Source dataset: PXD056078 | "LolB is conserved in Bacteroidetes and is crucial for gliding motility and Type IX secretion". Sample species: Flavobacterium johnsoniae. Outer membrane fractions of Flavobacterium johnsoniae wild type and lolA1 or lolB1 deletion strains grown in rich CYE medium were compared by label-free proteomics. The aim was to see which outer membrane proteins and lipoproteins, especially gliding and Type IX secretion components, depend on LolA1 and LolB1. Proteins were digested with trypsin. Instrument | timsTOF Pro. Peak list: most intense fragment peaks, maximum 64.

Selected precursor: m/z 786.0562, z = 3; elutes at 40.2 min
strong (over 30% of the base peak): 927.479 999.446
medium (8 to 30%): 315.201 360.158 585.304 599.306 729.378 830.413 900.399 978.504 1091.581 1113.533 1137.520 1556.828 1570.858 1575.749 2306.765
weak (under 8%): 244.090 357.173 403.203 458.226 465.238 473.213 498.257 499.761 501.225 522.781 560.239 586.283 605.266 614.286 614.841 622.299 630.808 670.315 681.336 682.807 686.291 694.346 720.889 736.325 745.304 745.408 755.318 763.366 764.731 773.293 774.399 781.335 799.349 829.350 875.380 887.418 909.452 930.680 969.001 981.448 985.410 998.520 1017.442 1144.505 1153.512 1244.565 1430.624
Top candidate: LINEDGEEVMLDAPTGDELPAK - 0.90
Chemical formula: C100H162N24O39S; Explained intensity: 45%; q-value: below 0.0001; From protein: Aconitate hydratase A (SAMN05444388_11334, A0A1M5U8C6); Position in protein: 488-509; Measured neutral mass: 2355.147 Da
Peaks accounted for: {"927.479": "y9", "999.446": "b9", "900.399": "b8", "729.378": "y7", "360.158": "EVM internal", "830.413": "y8", "1113.533": "y11", "315.201": "y3", "998.520": "y10", "981.448": "b9-18", "909.452": "y9-18", "499.761": "y10(2+)"}